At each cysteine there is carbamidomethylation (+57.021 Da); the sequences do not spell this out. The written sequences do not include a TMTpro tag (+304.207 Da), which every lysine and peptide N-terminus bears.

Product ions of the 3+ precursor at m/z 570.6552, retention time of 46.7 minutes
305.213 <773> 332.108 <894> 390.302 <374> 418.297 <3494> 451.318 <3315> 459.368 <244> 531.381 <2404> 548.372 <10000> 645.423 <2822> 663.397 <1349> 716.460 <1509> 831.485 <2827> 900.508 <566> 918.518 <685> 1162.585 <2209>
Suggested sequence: IINADSEDPK [near certain, 99%]
Modified residues: only the fixed ones; Monoisotopic mass: 1708.9493 Da; Precursor error: -3.2 ppm; Matched intensity: 99%; Bonds covered: 9 of 9; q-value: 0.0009; Species: Homo sapiens
Peak assignments: 451.318 -> y1, 548.372 -> y2, 663.397 -> y3, 418.297 -> b1, 531.381 -> b2, 645.423 -> b3, 716.460 -> b4, 831.485 -> b5, 918.518 -> b6, 1162.585 -> b8, 900.508 -> b6-H2O, 390.302 -> a1, 332.108 -> int. DSE, 305.213 -> whole tag

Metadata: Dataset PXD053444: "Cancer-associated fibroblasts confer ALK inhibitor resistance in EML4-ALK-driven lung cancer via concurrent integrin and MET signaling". The analysed material came from Homo sapiens. Recorded for this sample: run type: fraction series; extract: whole proteome (no phospho-enrichment); tmt channels: vehicle (DMSO) or ALK inhibitor (AL1), monoculture or coculture with fibroblasts, 4 replicates each; fraction: 12. The digestion used trypsin. Tandem mass spectra were obtained on Q Exactive.